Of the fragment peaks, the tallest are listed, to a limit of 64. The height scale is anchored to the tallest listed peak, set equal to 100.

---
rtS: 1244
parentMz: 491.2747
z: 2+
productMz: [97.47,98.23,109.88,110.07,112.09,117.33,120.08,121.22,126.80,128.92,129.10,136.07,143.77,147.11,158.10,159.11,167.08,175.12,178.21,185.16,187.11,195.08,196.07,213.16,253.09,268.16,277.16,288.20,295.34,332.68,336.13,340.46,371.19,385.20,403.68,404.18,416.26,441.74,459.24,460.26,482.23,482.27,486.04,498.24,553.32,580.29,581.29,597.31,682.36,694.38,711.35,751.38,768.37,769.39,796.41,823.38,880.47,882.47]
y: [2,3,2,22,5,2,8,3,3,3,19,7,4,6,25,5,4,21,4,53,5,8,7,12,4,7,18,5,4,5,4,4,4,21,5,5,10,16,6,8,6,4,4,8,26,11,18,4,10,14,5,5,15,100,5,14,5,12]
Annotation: 175.12 y(1) +R, 288.20 y(2) +L, 416.26 y(3) +Q, 553.32 y(4) +H, 277.16 y(4)^2+, 682.36 y(5) +E, 769.39 y(6) +S, 385.20 y(6)^2+, 882.47 y(7) +L, 441.74 y(7)^2+, 213.16 b(2) +VL, 332.68 y(5)-H2O^2+, 751.38 y(6)-H2O, 185.16 a(2), 482.27 parent-H2O^2+, 110.07 imm(H), 112.09 imm(R-NH3)
Interpretation: VLSEHQLR
Match probability: 0.99
PTMs: none; Molecular formula: C42H72N14O13; Precursor mass error: -5.6 ppm; Matched intensity: 55%; Bond coverage: 7 of 7; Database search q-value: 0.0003; Source protein: CD-NTase associated protein 4-like DNA endonuclease domain-containing protein (Fjoh_1154, A5FKT7); Taxon: Flavobacterium johnsoniae; Measured neutral mass: 980.535 Da; Residues whose order the peaks leave open: none

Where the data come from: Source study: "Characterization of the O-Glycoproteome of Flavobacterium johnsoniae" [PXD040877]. Species: Flavobacterium johnsoniae UW101. Recorded for this sample: strain: UW101; material: soluble fraction; extract: SDS-PAGE gel bands, trypsin digest. Digestion was done with trypsin. Instrument: Orbitrap Fusion Lumos.